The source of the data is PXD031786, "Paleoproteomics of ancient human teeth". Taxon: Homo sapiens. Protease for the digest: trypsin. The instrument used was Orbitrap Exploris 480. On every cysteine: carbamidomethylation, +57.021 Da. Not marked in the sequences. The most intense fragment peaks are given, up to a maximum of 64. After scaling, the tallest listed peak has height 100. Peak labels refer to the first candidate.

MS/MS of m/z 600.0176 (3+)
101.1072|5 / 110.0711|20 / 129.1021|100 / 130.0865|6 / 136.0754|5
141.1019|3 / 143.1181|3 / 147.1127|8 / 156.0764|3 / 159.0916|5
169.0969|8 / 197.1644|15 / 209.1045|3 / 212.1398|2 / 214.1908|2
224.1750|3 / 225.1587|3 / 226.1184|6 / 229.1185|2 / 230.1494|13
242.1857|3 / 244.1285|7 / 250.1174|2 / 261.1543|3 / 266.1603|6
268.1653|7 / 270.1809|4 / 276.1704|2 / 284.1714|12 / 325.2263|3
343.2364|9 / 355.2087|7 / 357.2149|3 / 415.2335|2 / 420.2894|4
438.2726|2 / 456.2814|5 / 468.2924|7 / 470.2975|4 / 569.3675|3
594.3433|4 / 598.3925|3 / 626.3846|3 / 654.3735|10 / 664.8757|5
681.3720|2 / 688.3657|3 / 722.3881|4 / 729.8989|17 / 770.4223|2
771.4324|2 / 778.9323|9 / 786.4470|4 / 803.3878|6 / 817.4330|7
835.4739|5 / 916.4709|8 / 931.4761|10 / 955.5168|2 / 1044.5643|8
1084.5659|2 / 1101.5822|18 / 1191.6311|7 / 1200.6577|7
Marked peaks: 129.10 (y1-H2O); 110.07 (immonium H); 1101.58 (y9); 284.17 (y2); 931.48 (y7); 654.37 (y5); 778.93 (y13^2+); 147.11 (y1); 1044.56 (y8); 1200.66 (y10); 244.13 (internal-DK); 817.43 (y6); 468.29 (y4); 355.21 (y3); 266.16 (y2-H2O); 130.09 (y1-NH3); 835.47 (y14^2+); 456.28 (internal-LDKV); 136.08 (immonium Y); 101.11 (a1); 664.88 (y11^2+); 159.09 (immonium W); 722.39 (y12^2+); 270.18 (internal-VGI); 470.30 (b4); 594.34 (parent-NH3^3+); 242.19 (b2); 209.10 (internal-AH); 598.39 (b5); 357.21 (internal-LDK); 224.18 (b2-H2O); 225.16 (b2-NH3); 1084.57 (y9-NH3); 770.42 (y13-NH3^2+); 214.19 (a2); 229.12 (internal-LD)
Peptide call: KILDKVGINYWLAHK
Conf.: very strong
Could also be: n/a
PTMs: none | Calculated mass: 1797.0301 Da | Precursor mass error: +0.5 ppm | Matched intensity: 68% | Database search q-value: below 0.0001 | Protein match: Alpha-lactalbumin (LALBA, P00711) | Species: Bos taurus | Observed mass: 1797.031 Da | Residues the ladder does not order: none
Probably mixed in: TKIPAVFKIDALNENK/3 at m/z 601.01, with 230.15 (b2); 261.15 (y2); 343.24 (b3); 688.37 (y6); 803.39 (y7); 916.47 (y8); 1191.63 (y10)